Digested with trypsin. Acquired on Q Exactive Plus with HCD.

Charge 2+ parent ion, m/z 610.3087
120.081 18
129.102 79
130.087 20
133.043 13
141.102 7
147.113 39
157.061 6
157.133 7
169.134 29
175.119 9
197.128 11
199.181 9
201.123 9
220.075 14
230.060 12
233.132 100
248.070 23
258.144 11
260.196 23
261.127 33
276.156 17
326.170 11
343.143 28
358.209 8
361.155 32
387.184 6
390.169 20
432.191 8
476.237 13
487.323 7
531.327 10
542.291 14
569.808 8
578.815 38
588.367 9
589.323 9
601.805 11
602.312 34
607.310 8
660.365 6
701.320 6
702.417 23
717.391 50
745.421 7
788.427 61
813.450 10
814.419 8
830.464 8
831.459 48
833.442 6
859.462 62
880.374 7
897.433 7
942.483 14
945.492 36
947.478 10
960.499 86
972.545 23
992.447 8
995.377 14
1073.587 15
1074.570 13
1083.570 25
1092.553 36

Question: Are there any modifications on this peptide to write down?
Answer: Yes, this peptide has carbamidomethylation on C1.

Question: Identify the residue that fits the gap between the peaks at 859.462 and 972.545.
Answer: Taking the difference yields 113.083, in agreement with leucine or isoleucine (L/I), residue mass 113.084.

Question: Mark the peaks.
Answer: y1 at 175.119, y5 at 531.327, y6 at 660.365, y7 at 717.391, y8 at 788.427, y9 at 859.462, y10 at 972.545, b2 at 248.070, b3 at 361.155, b4 at 432.191, b2-H2O at 230.060, b3-H2O at 343.143, a1 at 133.043, a2 at 220.075

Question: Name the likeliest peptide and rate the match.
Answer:
1. C[+57.0215]SLAAGEAALTR - secure, 99%

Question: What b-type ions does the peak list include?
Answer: b2, b3 and b4.